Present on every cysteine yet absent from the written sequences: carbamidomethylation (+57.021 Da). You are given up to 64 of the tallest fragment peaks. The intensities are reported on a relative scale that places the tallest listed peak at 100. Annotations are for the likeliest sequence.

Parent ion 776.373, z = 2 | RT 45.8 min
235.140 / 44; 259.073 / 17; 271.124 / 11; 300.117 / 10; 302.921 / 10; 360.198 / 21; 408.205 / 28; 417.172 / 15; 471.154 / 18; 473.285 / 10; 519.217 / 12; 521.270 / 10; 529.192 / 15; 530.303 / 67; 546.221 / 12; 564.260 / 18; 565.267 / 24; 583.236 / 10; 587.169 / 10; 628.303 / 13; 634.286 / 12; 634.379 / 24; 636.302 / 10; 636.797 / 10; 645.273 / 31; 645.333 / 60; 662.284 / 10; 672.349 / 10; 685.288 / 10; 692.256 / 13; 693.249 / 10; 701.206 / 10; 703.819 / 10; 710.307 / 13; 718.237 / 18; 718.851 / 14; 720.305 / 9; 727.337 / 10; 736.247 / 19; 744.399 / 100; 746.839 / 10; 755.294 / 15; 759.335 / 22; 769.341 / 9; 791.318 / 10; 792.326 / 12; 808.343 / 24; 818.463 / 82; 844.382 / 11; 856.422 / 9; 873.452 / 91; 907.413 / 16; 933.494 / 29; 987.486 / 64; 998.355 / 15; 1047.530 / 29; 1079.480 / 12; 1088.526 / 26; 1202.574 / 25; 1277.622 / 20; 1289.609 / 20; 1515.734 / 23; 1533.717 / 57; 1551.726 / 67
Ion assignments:
360.198 y3
473.285 y4
530.303 y5
645.333 y6
744.399 y7
873.452 y8
987.486 y9
1088.526 y10
1202.574 y11
1289.609 y12
565.267 b5
808.343 b7
907.413 b8
1079.480 b10
628.303 y6-NH3
856.422 y8-NH3
636.302 y12-H2O^2+
636.797 y12-NH3^2+
662.284 b6-NH3
791.318 b7-NH3
235.140 a2
417.172 internal-SNTN
Plausible peptides:
1. VYSNTNEVN[+0.9840]GLQGR (confidence 0.99)
Elemental formula: C64H102N20O25
Calculated mass: 1550.7325 Da
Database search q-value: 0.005
Protein's organism: Schizosaccharomyces pombe
Observed mass: 1550.731 Da
Residues whose order the peaks leave open: V1-Y2, Q12-R14

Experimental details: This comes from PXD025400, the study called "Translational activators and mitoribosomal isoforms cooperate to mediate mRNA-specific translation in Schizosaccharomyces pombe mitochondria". The sample under study is from Schizosaccharomyces pombe 927. Conditions of this sample: material: mitochondria; extract: anti-cMyc immunoprecipitate. The proteins had been digested by trypsin. The mass spectrometer used for acquisition was timsTOF Pro.